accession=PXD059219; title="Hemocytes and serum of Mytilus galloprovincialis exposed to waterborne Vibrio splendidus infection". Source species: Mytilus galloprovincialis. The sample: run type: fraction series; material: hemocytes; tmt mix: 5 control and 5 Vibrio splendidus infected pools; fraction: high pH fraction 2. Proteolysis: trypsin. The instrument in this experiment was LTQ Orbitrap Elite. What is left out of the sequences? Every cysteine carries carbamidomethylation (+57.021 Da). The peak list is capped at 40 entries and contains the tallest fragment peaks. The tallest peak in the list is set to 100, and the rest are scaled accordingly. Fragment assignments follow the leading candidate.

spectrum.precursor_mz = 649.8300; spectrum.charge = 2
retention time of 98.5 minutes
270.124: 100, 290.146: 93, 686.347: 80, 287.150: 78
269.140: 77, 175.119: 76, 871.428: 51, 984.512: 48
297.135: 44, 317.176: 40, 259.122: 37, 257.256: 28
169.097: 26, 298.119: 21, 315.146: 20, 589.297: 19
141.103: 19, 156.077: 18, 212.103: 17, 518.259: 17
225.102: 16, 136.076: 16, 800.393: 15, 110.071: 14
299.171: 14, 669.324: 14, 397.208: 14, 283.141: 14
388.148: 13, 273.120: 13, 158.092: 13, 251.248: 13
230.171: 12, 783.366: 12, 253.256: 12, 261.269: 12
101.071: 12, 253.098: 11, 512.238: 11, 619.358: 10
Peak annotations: 101.071 = a1; 141.103 = int. PA-CO; 158.092 = y1-NH3; 169.097 = int. PA; 175.119 = y1; 212.103 = int. NP; 273.120 = y2-NH3; 283.141 = int. ANP; 287.150 = a2; 290.146 = y2; 297.135 = b2-H2O; 298.119 = b2-NH3; 299.171 = int. LAN; 315.146 = b2; 388.148 = y3-NH3; 397.208 = int. PALD; 512.238 = int. PALDD; 518.259 = y4; 589.297 = y5; 669.324 = y6-NH3; 686.347 = y6; 783.366 = y7-NH3; 800.393 = y7; 871.428 = y8; 984.512 = y9
Suggested sequence: QWLANPALDDR, 99%
Mods: none
Formula: C57H87N17O18
Theoretical neutral mass: 1297.6415 Da
Explained intensity: 64%
Backbone bonds with an ion: 8 of 10
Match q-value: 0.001